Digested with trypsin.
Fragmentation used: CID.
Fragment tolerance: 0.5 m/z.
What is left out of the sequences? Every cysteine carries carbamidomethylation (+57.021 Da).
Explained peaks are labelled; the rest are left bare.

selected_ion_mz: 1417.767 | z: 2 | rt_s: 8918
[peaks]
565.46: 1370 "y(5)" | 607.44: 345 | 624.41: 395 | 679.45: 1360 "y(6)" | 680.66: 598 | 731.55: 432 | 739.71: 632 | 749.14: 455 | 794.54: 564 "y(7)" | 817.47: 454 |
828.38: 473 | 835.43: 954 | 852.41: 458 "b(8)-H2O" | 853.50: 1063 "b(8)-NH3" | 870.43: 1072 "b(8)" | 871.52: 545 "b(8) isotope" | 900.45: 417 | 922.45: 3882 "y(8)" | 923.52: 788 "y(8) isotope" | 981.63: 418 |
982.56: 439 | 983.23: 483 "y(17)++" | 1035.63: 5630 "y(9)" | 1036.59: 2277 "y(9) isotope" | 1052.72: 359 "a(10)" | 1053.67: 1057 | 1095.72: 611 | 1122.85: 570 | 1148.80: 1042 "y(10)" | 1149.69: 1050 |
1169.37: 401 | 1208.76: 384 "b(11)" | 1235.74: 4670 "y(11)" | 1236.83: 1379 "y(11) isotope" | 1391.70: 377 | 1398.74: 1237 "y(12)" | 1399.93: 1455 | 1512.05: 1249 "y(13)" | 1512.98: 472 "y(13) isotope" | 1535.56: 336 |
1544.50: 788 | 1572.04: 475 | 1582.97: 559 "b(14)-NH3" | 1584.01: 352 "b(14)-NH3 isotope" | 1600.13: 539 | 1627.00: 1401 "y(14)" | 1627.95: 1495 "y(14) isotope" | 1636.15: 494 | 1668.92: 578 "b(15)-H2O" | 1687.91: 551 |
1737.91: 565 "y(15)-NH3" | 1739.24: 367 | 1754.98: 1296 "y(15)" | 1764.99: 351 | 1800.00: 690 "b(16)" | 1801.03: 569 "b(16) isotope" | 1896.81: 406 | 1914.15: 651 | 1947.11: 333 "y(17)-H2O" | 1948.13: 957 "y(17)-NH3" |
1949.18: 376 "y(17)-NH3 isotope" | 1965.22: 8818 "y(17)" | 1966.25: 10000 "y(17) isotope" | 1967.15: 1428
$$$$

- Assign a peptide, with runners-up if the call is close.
  LNVDIDSLPLQDLYSIIQDNPGLLR(+10.01)
Reliability: 99%